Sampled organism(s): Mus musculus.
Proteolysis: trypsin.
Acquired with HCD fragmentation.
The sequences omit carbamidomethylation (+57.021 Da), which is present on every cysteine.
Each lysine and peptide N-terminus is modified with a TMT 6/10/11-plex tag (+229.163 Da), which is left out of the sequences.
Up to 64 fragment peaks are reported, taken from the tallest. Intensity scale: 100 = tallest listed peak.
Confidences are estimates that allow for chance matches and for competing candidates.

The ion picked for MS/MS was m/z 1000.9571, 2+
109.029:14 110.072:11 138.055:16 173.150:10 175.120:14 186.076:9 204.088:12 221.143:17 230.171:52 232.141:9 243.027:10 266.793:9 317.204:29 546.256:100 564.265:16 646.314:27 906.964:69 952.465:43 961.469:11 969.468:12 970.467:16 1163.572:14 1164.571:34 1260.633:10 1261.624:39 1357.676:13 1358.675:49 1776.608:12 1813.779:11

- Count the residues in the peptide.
  Residues: 16.

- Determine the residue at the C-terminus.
  Arginine, i.e. R.

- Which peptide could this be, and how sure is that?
  SCS[+79.9663]PPPPPPEPTSEGR
Conf.: 0.98
Lower-ranked matches: none

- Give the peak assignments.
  [(546.26, "b3-H3PO4"), (230.17, "tag ion"), (317.20, "b1"), (646.31, "y6"), (175.12, "y1"), (1163.57, "y11"), (1357.68, "y13"), (969.47, "y9"), (1260.63, "y12"), (232.14, "y2")]

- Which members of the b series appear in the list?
  b1.